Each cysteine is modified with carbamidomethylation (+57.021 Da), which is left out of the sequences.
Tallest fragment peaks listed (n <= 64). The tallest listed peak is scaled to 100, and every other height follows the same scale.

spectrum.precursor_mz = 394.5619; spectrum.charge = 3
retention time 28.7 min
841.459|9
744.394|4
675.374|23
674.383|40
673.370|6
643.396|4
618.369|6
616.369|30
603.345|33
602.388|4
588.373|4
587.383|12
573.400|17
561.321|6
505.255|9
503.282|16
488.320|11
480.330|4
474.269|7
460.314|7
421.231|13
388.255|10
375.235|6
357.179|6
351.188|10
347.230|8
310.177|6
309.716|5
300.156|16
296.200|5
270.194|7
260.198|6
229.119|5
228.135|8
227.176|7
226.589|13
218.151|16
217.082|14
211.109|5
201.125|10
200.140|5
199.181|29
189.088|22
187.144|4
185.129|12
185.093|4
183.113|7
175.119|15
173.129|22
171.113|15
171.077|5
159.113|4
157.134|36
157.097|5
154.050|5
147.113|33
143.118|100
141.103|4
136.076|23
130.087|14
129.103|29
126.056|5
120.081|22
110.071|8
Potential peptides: {"IINPAFHIEK": 0.75, "IINPAFHLEK": 0.25}
Precursor neutral mass: 1180.664 Da
Interpreted peaks, assuming the first: y1 = 147.113, y1-H2O = 129.103, a2 = 199.181, immonium F = 120.081, y1-NH3 = 130.087, y7++ = 421.231, y7 = 841.459, immonium H = 110.071, b2 = 227.176, y5 = 673.370

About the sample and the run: Sampled organism(s): Arabidopsis thaliana. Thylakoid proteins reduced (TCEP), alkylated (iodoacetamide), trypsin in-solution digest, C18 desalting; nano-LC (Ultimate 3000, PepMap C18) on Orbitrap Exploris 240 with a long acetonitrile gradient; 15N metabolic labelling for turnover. Experimental condition: strain: Col-0; genotype: wild type; treatment: 15N metabolic labelling. Protease for the digest: trypsin. Acquisition: HCD on Orbitrap Exploris 240.